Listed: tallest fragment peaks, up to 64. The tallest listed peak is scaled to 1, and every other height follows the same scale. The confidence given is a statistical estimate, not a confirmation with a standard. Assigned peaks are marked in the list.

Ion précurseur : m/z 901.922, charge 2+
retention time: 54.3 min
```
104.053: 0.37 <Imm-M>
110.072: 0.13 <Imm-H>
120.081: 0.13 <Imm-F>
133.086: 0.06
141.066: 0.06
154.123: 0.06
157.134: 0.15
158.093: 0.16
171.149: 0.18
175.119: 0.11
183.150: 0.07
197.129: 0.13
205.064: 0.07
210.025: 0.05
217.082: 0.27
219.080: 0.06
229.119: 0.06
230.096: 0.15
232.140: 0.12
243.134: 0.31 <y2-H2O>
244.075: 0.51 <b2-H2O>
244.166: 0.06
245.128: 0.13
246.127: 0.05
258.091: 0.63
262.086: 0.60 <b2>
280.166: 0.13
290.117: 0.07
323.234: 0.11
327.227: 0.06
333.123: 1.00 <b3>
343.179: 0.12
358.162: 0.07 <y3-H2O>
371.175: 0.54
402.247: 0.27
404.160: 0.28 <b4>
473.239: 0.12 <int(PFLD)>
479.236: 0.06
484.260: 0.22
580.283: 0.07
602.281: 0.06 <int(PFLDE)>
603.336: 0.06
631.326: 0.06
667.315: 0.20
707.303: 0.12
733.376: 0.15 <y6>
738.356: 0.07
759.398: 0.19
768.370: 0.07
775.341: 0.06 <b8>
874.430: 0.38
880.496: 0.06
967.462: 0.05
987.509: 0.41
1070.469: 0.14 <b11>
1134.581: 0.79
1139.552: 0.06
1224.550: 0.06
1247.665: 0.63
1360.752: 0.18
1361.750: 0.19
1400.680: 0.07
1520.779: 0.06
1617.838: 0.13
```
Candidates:
1. [Carbamyl]-SMAASGNLGHTPFLDEL (confidence 0.40)
Observed mass: 1801.829 Da

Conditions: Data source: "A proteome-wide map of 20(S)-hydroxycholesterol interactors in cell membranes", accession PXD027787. Sample: Mus musculus. Experimental condition: strain: NIH3T3; material: cell lysate; extract: biotinylated 20(S)-hydroxycholesterol probe pulldown. Proteolysis was carried out with trypsin. Fragmented by HCD.